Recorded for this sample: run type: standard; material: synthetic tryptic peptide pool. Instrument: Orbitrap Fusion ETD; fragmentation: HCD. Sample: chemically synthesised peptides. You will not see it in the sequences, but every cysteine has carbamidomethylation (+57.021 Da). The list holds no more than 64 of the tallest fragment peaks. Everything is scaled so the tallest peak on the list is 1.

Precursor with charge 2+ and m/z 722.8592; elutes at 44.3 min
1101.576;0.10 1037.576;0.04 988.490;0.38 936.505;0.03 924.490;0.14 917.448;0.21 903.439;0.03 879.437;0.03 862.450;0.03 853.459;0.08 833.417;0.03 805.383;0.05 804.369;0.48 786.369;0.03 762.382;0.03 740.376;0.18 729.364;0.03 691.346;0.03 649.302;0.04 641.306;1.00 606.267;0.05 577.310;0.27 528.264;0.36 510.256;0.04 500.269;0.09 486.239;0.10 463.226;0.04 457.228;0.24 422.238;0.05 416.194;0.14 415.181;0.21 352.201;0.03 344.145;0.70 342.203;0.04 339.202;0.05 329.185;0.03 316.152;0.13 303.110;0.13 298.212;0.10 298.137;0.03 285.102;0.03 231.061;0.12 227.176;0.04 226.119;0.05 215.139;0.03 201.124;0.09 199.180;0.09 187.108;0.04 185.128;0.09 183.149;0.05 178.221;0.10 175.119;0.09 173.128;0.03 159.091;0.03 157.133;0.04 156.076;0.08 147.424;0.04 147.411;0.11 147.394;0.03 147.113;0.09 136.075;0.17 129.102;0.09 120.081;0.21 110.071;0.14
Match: DDIIALYPQLM(ox)H (99%)
Molecular formula: C65H101N15O20S | Calculated mass: 1443.7068 Da | Mass error: -2.0 ppm | Share of listed intensity explained: 77% | Cleavages seen: 9 of 11 | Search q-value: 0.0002 | Observed mass: 1443.704 Da | Specificity: one end was not made by the enzyme
Explained peaks:
641.306,y5
344.145,b3
804.369,y6
988.490,y8
528.264,b5
577.310,y5-CH4SO
457.228,b4
917.448,y7
740.376,y6-CH4SO
136.075,imm. Y
924.490,y8-CH4SO
416.194,y3
110.071,imm. H
316.152,a3
303.110,y2
231.061,b2
486.239,y8-NH3²⁺
298.212,IIA internal
1101.576,y9
500.269,a5
185.128,IA internal
199.180,II-CO internal
853.459,y7-CH4SO
156.076,y1
339.202,PQL internal
805.383,y6 iso1
226.119,PQ internal
157.133,IA-CO internal
227.176,II internal
510.256,b5-H2O
342.203,DII internal
1037.576,y9-CH4SO
352.201,y3-CH4SO
285.102,y2-H2O